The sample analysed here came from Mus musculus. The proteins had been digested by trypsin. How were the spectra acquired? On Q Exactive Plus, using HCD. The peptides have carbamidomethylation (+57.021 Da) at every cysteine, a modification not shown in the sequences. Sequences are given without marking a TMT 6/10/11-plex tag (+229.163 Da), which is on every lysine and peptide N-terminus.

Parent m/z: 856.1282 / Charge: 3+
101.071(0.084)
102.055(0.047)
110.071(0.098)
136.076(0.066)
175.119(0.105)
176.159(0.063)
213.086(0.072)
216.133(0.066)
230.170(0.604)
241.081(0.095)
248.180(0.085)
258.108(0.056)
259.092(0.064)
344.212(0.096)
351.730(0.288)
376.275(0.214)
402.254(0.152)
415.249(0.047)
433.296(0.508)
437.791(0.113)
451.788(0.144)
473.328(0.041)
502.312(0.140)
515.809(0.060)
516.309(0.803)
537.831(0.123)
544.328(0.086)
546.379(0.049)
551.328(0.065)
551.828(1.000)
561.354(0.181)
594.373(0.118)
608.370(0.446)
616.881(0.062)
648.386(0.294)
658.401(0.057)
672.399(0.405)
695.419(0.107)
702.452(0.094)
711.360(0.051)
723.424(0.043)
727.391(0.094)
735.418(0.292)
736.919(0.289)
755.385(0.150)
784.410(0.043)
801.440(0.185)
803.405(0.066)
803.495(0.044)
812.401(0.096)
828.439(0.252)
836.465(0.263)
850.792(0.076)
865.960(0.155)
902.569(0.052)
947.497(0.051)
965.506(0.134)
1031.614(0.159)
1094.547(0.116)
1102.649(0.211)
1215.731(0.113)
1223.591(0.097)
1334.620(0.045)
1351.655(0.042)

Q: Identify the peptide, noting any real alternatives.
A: KDTVEAIQEEETSSQGK
Confidence: high, 99%

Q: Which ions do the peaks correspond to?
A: Imm-Q at 101.071 | Imm-E at 102.055 | cleaved tag at 230.170 | internal EE-H2O at 241.081 | internal QE at 258.108 | internal EE at 259.092 | b2²⁺ at 351.730 | y1 at 376.275 | b3²⁺ at 402.254 | y2 at 433.296 | b4²⁺ at 451.788 | b5²⁺ at 516.309 | y3-NH3 at 544.328 | b6²⁺ at 551.828 | y3 at 561.354 | b7²⁺ at 608.370 | y4 at 648.386 | b8²⁺ at 672.399 | b2 at 702.452 | y5 at 735.418 | b9²⁺ at 736.919 | b10²⁺ at 801.440 | b3 at 803.495 | y6 at 836.465 | b11²⁺ at 865.960 | b4 at 902.569 | y7-H2O at 947.497 | y7 at 965.506 | b5 at 1031.614 | y8 at 1094.547 | b6 at 1102.649 | b7 at 1215.731 | y9 at 1223.591 | y10-NH3 at 1334.620 | y10 at 1351.655